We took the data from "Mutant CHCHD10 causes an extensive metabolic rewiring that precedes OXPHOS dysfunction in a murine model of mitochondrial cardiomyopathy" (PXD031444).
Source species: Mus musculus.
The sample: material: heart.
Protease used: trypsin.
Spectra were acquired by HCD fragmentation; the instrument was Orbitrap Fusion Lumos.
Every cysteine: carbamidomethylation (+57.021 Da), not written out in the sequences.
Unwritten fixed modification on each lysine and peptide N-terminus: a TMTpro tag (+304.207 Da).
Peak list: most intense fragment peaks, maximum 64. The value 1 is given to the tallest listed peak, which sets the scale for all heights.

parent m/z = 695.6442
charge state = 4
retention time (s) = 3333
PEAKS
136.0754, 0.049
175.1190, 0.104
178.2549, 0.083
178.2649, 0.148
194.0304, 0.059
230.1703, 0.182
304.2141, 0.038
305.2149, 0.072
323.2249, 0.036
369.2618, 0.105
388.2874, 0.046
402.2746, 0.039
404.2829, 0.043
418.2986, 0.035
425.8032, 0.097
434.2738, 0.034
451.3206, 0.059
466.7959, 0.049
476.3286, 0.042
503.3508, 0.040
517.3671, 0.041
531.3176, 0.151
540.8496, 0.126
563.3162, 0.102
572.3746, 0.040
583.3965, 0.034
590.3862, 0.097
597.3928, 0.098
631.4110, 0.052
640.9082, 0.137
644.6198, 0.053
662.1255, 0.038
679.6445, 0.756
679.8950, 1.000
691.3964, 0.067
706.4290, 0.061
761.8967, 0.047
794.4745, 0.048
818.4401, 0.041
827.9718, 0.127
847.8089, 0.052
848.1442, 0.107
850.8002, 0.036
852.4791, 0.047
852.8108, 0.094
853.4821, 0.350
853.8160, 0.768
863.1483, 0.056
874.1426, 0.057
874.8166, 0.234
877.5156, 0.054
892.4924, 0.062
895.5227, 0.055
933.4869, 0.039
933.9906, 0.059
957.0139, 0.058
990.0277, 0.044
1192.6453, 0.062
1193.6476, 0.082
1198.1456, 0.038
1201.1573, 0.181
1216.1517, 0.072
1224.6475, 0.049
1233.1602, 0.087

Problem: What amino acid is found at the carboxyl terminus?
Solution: Arginine, symbol R.

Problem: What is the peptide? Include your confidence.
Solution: KLTELSMQDEELM(ox)KR
Est. probability: 99%

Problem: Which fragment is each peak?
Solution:
175.1190 y1
304.2141 y2++
305.2149 intact tag
369.2618 b1++
402.2746 y4-CH4SO++
425.8032 b2++
434.2738 y4++
476.3286 b3++
531.3176 y6-CH4SO++
540.8496 b4++
563.3162 y6++
597.3928 b5++
640.9082 b6++
679.6445 parent-CH4SO++++
679.8950 parent-CH4SO++++ 13C
706.4290 b7++
827.9718 b9++
892.4924 b10++
957.0139 b11++

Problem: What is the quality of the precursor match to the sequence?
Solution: Expected m/z 695.6433; deviation +1.3 ppm.

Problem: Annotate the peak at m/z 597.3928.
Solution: Identity of m/z 597.3928: b5++ - the first 5 residues (KLTEL), charge 2+.